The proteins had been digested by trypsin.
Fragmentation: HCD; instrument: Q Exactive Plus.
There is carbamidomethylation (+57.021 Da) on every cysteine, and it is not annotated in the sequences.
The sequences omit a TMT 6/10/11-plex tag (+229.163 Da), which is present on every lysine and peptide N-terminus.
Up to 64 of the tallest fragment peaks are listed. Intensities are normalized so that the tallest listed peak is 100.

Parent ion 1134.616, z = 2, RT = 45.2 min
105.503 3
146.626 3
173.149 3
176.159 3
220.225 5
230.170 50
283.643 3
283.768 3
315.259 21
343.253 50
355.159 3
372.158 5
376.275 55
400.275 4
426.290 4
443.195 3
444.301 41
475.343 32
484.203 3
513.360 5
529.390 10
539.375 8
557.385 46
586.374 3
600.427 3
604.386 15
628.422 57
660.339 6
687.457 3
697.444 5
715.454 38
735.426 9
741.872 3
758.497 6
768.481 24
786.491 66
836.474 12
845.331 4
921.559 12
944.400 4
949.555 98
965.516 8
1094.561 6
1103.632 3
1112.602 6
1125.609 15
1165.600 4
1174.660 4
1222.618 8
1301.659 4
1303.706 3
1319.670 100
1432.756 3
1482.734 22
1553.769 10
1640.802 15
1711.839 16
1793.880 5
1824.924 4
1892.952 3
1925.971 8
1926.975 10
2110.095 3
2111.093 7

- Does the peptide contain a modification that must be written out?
  Negative.

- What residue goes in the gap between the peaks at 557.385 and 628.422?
  The gap comes to 71.037. The residue that fits is alanine (A), residue mass 71.037.

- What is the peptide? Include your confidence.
  1. ITIASAYPGAEETMEVK (prob. 0.99)

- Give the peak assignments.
  y1+ 376.275 | y2+ 475.343 | y3+ 604.386 | y4+ 735.426 | y5+ 836.474 | y6+ 965.516 | y7+ 1094.561 | y8+ 1165.600 | y9+ 1222.618 | y10+ 1319.670 | y10++ 660.339 | y11+ 1482.734 | y11++ 741.872 | y12+ 1553.769 | y13+ 1640.802 | y14+ 1711.839 | y15+ 1824.924 | y16+ 1925.971 | b1+ 343.253 | b2+ 444.301 | b3+ 557.385 | b4+ 628.422 | b5+ 715.454 | b6+ 786.491 | b7+ 949.555 | b9+ 1103.632 | b10+ 1174.660 | b11+ 1303.706 | b12+ 1432.756 | b15+ 1793.880 | b16+ 1892.952 | y3-H2O+ 586.374 | y10-H2O+ 1301.659 | b2-H2O+ 426.290 | b3-H2O+ 539.375 | b5-H2O+ 697.444 | b6-H2O+ 768.481 | a1+ 315.259 | a3+ 529.390 | a4+ 600.427 | a5+ 687.457 | a6+ 758.497 | a7+ 921.559 | parent-H2O++ 1125.609 | internal PGAE 355.159 | internal PGAEE 484.203 | cleaved tag 230.170 | y16+ 13C 1926.975